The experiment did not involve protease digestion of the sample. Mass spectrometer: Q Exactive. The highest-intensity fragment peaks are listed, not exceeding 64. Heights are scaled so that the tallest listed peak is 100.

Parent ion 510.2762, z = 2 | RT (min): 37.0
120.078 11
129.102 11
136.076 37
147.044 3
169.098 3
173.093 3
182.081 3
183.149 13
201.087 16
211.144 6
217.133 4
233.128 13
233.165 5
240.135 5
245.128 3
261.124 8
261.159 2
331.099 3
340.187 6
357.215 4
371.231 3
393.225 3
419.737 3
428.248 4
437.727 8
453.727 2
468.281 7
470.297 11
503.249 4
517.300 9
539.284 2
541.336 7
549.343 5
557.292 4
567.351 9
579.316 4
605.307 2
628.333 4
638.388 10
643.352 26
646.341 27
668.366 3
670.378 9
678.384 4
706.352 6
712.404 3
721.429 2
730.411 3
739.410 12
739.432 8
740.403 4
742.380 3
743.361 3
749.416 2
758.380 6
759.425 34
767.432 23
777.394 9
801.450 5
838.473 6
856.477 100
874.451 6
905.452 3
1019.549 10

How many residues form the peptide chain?
Its length is 9 residues.

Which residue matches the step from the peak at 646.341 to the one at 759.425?
The two peaks differ by 113.084; this matches leucine or isoleucine (L/I), residue mass 113.084.

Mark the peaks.
517.300: y5
646.341: y6
759.425: y7
856.477: y8
261.124: b2
503.249: b4
730.411: b6
801.450: b7
201.087: y2-H2O
628.333: y6-H2O
838.473: y8-H2O
419.737: y8-H2O++
712.404: b6-H2O
233.128: a2
183.149: PL-CO internal
211.144: PL internal
340.187: PLE internal
357.215: EKV internal
371.231: LEK internal
428.248: EKVA internal
468.281: PLEK internal
470.297: LEKV internal
567.351: PLEKV internal
638.388: PLEKVA internal
136.076: imm(Y)

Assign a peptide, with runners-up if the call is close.
1) YPLEKVAEA	near certain, 99%

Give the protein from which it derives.
Quinone oxidoreductase (CRYZ, Q08257), residues 303 to 311.